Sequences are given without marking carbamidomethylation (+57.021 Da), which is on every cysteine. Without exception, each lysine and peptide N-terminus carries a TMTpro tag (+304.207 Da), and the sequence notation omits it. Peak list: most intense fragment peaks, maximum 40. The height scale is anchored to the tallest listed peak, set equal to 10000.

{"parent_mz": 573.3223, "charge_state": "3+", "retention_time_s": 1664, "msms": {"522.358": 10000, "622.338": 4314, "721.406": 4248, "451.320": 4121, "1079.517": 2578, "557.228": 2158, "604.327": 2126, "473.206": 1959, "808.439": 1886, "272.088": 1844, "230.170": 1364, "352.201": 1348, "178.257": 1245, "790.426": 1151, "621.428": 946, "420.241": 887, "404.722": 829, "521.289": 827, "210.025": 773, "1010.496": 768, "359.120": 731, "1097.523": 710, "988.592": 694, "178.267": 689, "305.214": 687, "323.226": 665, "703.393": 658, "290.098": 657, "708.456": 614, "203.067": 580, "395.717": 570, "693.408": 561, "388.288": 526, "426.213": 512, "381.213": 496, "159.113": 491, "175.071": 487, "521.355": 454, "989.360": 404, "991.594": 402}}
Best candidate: DTTVSSDSVAK
Estimated confidence: 99%
Other candidates: none
Chemical formula: C60[13C]14H126N14[15N]4O27
Precursor mass error: +3.5 ppm
Share of listed intensity explained: 71%
Bonds covered: 9 of 10
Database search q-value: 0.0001
Protein: Titin (Ttn, A2ASS6)
Organism: Mus musculus
Precursor neutral mass: 1716.945 Da
Identified fragments: {"internal SS": 175.071, "internal SD": 203.067, "internal SSD-H2O": 272.088, "internal SSD": 290.098, "tag ion": 305.214, "b1": 420.241, "y1": 451.320, "b2": 521.289, "y2": 522.358, "b3-H2O": 604.327, "y3": 621.428, "b3": 622.338, "a4": 693.408, "b4-H2O": 703.393, "y4": 708.456, "b4": 721.406, "b5-H2O": 790.426, "b5": 808.439, "b7": 1010.496, "b8-H2O": 1079.517, "b8": 1097.523}

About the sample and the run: Organism: Mus musculus. Experimental condition: material: heart. Proteolytic enzyme: trypsin. Measured on Orbitrap Fusion Lumos (HCD).